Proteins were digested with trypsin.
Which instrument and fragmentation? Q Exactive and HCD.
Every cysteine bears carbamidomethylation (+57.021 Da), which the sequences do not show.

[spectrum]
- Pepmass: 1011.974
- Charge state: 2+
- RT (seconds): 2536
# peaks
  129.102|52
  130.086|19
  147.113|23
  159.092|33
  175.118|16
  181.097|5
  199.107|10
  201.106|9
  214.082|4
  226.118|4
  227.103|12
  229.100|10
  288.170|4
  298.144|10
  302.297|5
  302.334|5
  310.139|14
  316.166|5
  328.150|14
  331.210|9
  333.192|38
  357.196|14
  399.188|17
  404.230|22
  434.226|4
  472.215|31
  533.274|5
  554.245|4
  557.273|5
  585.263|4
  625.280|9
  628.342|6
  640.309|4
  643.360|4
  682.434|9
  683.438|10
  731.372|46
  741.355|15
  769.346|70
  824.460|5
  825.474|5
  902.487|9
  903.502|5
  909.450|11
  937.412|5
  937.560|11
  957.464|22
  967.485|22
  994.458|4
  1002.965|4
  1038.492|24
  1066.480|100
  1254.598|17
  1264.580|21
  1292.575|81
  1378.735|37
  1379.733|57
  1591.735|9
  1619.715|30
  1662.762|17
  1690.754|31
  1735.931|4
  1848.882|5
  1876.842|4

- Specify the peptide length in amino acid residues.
  Its length is 18 residues.

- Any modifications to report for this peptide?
  Negative.

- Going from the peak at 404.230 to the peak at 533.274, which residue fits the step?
  The gap equals 129.044 and corresponds to glutamate (E), which has a residue mass of 129.043.

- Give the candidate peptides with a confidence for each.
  {"RGEEPAEPAEPEPTEAWK": "99%"}

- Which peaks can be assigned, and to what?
  129.102 = y1-H2O | 130.086 = y1-NH3 | 147.113 = y1 | 159.092 = imm. W | 181.097 = int(PT-H2O) | 199.107 = int(PT) | 227.103 = int(EP) | 310.139 = int(EPT-H2O) | 316.166 = y2-NH3 | 328.150 = int(EPT) | 333.192 = y2 | 399.188 = int(PTEA) | 404.230 = y3 | 472.215 = b4 | 533.274 = y4 | 554.245 = int(PEPTE) | 585.263 = int(PTEAW) | 625.280 = int(PEPTEA) | 640.309 = b6 | 731.372 = y6 | 741.355 = a7 | 769.346 = b7 | 957.464 = y8 | 1002.965 = precursor-H2O^2+ | 1066.480 = b10 | 1254.598 = y11 | 1264.580 = a12 | 1292.575 = b12 | 1619.715 = b15 | 1662.762 = y15-H2O | 1690.754 = b16 | 1876.842 = b17

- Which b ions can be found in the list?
  b4, b6, b7, b10, b12, b15, b16 and b17.

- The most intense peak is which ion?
  m/z 1066.480 is identified as b10, representing the first 10 residues (RGEEPAEPAE), charge 1+.

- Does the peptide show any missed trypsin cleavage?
  Missed sites: 1, after R1.

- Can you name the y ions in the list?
  y1, y2, y3, y4, y6, y8 and y11.